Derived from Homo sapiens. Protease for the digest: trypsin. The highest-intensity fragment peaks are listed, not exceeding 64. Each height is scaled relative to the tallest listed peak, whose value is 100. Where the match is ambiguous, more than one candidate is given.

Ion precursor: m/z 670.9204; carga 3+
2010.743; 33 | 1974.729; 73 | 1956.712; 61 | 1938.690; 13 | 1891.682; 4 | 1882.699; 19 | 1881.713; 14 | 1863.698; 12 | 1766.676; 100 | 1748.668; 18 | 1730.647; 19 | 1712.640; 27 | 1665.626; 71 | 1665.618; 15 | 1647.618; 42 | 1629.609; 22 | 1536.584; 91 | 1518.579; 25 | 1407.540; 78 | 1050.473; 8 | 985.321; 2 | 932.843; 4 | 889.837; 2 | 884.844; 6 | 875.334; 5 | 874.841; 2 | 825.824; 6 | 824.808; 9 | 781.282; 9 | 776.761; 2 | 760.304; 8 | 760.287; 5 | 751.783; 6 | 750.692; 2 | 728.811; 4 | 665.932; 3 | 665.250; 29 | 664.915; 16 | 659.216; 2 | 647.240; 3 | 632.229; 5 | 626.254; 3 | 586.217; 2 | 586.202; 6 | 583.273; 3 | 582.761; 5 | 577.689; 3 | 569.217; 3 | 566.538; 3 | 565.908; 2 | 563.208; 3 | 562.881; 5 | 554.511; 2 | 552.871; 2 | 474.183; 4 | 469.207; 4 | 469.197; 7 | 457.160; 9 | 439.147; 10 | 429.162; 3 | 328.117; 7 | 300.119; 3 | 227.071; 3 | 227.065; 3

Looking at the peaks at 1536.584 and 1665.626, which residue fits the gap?
Peak-to-peak difference 129.042; matches glutamate (E), residue mass 129.043.

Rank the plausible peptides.
EDTEEY(ph)NLRDY(ph)FEK
Match confidence: 0.98

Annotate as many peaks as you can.
227.065 -> b2-H2O, 328.117 -> b3-H2O, 457.160 -> b4-H2O, 469.197 -> y6++, 582.761 -> y8++, 586.202 -> b5-H2O, 664.915 -> p-H2O+++, 665.250 -> p-NH3+++, 760.287 -> y10-NH3++, 781.282 -> y5, 824.808 -> y11-NH3++, 874.841 -> y12-H2O++, 875.334 -> y12-NH3++, 932.843 -> y13-NH3++, 1050.473 -> y7, 1407.540 -> y9, 1518.579 -> y10-H2O, 1536.584 -> y10, 1647.618 -> y11-H2O, 1665.626 -> y11, 1748.668 -> y12-H2O, 1766.676 -> y12, 1863.698 -> y13-H2O, 1881.713 -> y13, 2010.743 -> p